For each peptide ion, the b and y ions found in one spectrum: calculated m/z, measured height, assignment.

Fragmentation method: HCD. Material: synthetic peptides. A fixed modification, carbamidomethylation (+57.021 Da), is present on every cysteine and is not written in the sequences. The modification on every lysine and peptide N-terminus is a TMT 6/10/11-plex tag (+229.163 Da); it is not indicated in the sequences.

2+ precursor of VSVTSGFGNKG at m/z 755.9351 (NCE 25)
mz:329.239 | int:100 | ann:b1; mz:416.271 | int:31 | ann:b2; mz:433.297 | int:12 | ann:y2; mz:515.339 | int:57 | ann:b3; mz:547.340 | int:6 | ann:y3; mz:591.819 | int:2 | ann:y10++; mz:604.362 | int:27 | ann:y4; mz:616.387 | int:34 | ann:b4; mz:703.419 | int:21 | ann:b5; mz:718.419 | int:67 | ann:b10++
mz:751.430 | int:10 | ann:y5; mz:760.440 | int:10 | ann:b6; mz:808.451 | int:28 | ann:y6; mz:895.484 | int:22 | ann:y7; mz:907.509 | int:11 | ann:b7; mz:964.530 | int:4 | ann:b8; mz:996.531 | int:38 | ann:y8; mz:1078.573 | int:4 | ann:b9; mz:1095.600 | int:12 | ann:y9; mz:1182.632 | int:45 | ann:y10

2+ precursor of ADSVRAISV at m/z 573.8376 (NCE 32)
mz:205.118 | int:33 | ann:y2; mz:379.722 | int:67 | ann:b5++; mz:416.234 | int:100 | ann:b2; mz:471.782 | int:33 | ann:b7++; mz:515.298 | int:67 | ann:b8++; mz:731.441 | int:67 | ann:y7

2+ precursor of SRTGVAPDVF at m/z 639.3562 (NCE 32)
mz:166.086 | int:3 | ann:y1; mz:265.155 | int:2 | ann:y2; mz:365.724 | int:1 | ann:b5++; mz:401.243 | int:5 | ann:b6++; mz:449.769 | int:3 | ann:b7++; mz:477.234 | int:5 | ann:y4; mz:507.283 | int:100 | ann:b8++; mz:556.817 | int:16 | ann:b9++; mz:730.441 | int:3 | ann:b5; mz:801.478 | int:9 | ann:b6
mz:1013.558 | int:11 | ann:b8; mz:1112.626 | int:2 | ann:b9

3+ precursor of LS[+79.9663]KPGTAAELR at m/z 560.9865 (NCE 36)
mz:175.119 | int:37 | ann:y1; mz:288.203 | int:100 | ann:y2; mz:343.254 | int:14 | ann:b1; mz:434.259 | int:13 | ann:b3++; mz:510.253 | int:4 | ann:b2; mz:511.296 | int:2 | ann:b5++; mz:559.320 | int:4 | ann:y5; mz:561.820 | int:7 | ann:b6++; mz:586.353 | int:26 | ann:y9++; mz:597.338 | int:5 | ann:b7++
mz:632.857 | int:6 | ann:b8++; mz:660.367 | int:3 | ann:y6; mz:697.378 | int:22 | ann:b9++; mz:717.389 | int:4 | ann:y7; mz:753.920 | int:5 | ann:b10++; mz:814.442 | int:31 | ann:y8

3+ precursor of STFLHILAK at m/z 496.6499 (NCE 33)
mz:376.276 | int:17 | ann:y1; mz:405.774 | int:6 | ann:y5++; mz:408.234 | int:100 | ann:b5++; mz:418.250 | int:2 | ann:b2; mz:447.313 | int:46 | ann:y2; mz:464.776 | int:20 | ann:b6++; mz:521.318 | int:5 | ann:b7++; mz:556.837 | int:2 | ann:b8++; mz:560.397 | int:76 | ann:y3; mz:565.318 | int:19 | ann:b3
mz:673.481 | int:25 | ann:y4; mz:678.402 | int:68 | ann:b4; mz:810.540 | int:2 | ann:y5; mz:815.461 | int:8 | ann:b5

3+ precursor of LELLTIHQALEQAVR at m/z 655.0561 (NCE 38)
mz:175.119 | int:39 | ann:y1; mz:274.187 | int:6 | ann:y2; mz:343.254 | int:12 | ann:b1; mz:345.224 | int:10 | ann:y3; mz:472.297 | int:35 | ann:b2; mz:473.283 | int:35 | ann:y4; mz:525.331 | int:31 | ann:b7++; mz:526.286 | int:47 | ann:y9++; mz:582.828 | int:2 | ann:y10++; mz:585.381 | int:57 | ann:b3
mz:589.361 | int:41 | ann:b8++; mz:602.326 | int:27 | ann:y5; mz:624.879 | int:25 | ann:b9++; mz:681.421 | int:6 | ann:b10++; mz:698.465 | int:61 | ann:b4; mz:715.410 | int:41 | ann:y6; mz:745.943 | int:8 | ann:b11++; mz:746.436 | int:6 | ann:y13++; mz:786.447 | int:100 | ann:y7; mz:799.513 | int:96 | ann:b5
mz:809.972 | int:4 | ann:b12++; mz:845.490 | int:2 | ann:b13++; mz:912.597 | int:33 | ann:b6; mz:914.505 | int:80 | ann:y8; mz:1049.656 | int:2 | ann:b7; mz:1051.564 | int:31 | ann:y9; mz:1164.648 | int:4 | ann:y10; mz:1265.696 | int:2 | ann:y11

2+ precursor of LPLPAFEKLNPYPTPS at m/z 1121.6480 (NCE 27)
mz:203.103 | int:19 | ann:y2; mz:343.254 | int:72 | ann:b1; mz:401.203 | int:22 | ann:y4; mz:553.391 | int:23 | ann:b3; mz:564.266 | int:2 | ann:y5; mz:661.319 | int:23 | ann:y6; mz:677.929 | int:2 | ann:b8++; mz:721.481 | int:4 | ann:b5; mz:734.471 | int:4 | ann:b9++; mz:775.362 | int:6 | ann:y7
mz:791.492 | int:24 | ann:b10++; mz:840.018 | int:8 | ann:b11++; mz:921.550 | int:100 | ann:b12++; mz:950.525 | int:11 | ann:y15++; mz:997.592 | int:4 | ann:b7; mz:1020.600 | int:43 | ann:b14++; mz:1245.704 | int:2 | ann:y9; mz:1467.934 | int:3 | ann:b9; mz:1581.977 | int:10 | ann:b10; mz:1689.905 | int:3 | ann:y13
mz:1842.093 | int:2 | ann:b12; mz:1900.042 | int:4 | ann:y15

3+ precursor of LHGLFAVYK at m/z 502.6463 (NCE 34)
mz:240.660 | int:12 | ann:b2++; mz:269.171 | int:41 | ann:b3++; mz:270.173 | int:4 | ann:y2++; mz:319.707 | int:2 | ann:y3++; mz:325.713 | int:65 | ann:b4++; mz:343.254 | int:6 | ann:b1; mz:376.276 | int:44 | ann:y1; mz:399.247 | int:79 | ann:b5++; mz:434.766 | int:40 | ann:b6++; mz:480.313 | int:7 | ann:b2
mz:484.300 | int:1 | ann:b7++; mz:537.335 | int:32 | ann:b3; mz:539.339 | int:100 | ann:y2; mz:638.407 | int:33 | ann:y3; mz:650.419 | int:29 | ann:b4; mz:709.445 | int:22 | ann:y4; mz:797.487 | int:7 | ann:b5; mz:856.513 | int:6 | ann:y5; mz:868.524 | int:8 | ann:b6; mz:967.593 | int:1 | ann:b7

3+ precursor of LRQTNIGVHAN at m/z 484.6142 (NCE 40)
mz:133.061 | int:10 | ann:y1; mz:204.098 | int:4 | ann:y2; mz:250.181 | int:2 | ann:b2++; mz:341.157 | int:3 | ann:y3; mz:343.254 | int:2 | ann:b1; mz:421.756 | int:18 | ann:b5++; mz:478.298 | int:9 | ann:b6++; mz:499.355 | int:1 | ann:b2; mz:506.809 | int:100 | ann:b7++; mz:556.343 | int:32 | ann:b8++
mz:842.505 | int:3 | ann:b5; mz:1012.610 | int:12 | ann:b7; mz:1111.678 | int:2 | ann:b8

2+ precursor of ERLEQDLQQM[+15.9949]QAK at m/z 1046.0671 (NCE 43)
mz:359.213 | int:43 | ann:b1; mz:376.276 | int:93 | ann:y1; mz:447.313 | int:61 | ann:y2; mz:500.767 | int:25 | ann:b6++; mz:515.314 | int:35 | ann:b2; mz:557.309 | int:6 | ann:b7++; mz:575.371 | int:29 | ann:y3; mz:621.338 | int:12 | ann:b8++; mz:628.398 | int:8 | ann:b3; mz:685.367 | int:10 | ann:b9++
mz:757.441 | int:35 | ann:b4; mz:885.499 | int:13 | ann:b5; mz:1000.526 | int:100 | ann:b6; mz:1113.610 | int:8 | ann:b7; mz:1241.669 | int:10 | ann:b8

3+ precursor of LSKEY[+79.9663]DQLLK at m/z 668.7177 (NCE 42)
mz:343.254 | int:27 | ann:b1; mz:376.276 | int:100 | ann:y1; mz:394.276 | int:8 | ann:b3++; mz:430.286 | int:10 | ann:b2; mz:458.797 | int:19 | ann:b4++; mz:489.360 | int:36 | ann:y2; mz:580.312 | int:5 | ann:b5++; mz:602.444 | int:14 | ann:y3; mz:609.304 | int:1 | ann:y7++; mz:637.825 | int:37 | ann:b6++
mz:701.855 | int:16 | ann:b7++; mz:730.502 | int:19 | ann:y4; mz:758.397 | int:4 | ann:b8++; mz:831.449 | int:3 | ann:y9++; mz:845.529 | int:4 | ann:y5; mz:1088.559 | int:2 | ann:y6; mz:1217.602 | int:2 | ann:y7; mz:1274.643 | int:2 | ann:b6